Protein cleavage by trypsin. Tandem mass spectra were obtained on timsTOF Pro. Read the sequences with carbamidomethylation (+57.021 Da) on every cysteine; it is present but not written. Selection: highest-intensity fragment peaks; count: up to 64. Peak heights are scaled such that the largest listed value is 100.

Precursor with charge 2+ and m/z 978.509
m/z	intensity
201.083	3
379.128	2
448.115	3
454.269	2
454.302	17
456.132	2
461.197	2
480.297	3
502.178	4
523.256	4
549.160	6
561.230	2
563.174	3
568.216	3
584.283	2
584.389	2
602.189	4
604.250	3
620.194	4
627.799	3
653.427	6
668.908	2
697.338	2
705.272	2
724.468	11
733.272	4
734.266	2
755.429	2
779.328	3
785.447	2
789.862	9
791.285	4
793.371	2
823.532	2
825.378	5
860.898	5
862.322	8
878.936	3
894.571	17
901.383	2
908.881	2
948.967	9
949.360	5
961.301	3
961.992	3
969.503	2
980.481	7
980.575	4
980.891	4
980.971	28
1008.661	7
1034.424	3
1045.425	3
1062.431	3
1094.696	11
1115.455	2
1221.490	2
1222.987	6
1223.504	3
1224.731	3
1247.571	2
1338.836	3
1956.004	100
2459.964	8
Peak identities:
454.302: y4
653.427: y6 +AK
724.468: y7 +A
823.532: y8 +V
894.571: y9 +A
1094.696: y11 +SI
668.908: y13++ +IE
549.160: b5
620.194: b6 +A
733.272: b7 +I
862.322: b8 +E
949.360: b9 +S
1062.431: b10 +I
602.189: b6-H2O
1115.455: b11-H2O
969.503: precursor-H2O++
1956.004: precursor
Best candidate: GSDECAIESIAVAAKPIPK, probability 99%
Mods: only the fixed ones
Elemental formula: C84H142N22O29S
Matched intensity: 52%
Cleavages seen: 10 of 18
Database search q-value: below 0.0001
Neutral mass: 1955.003 Da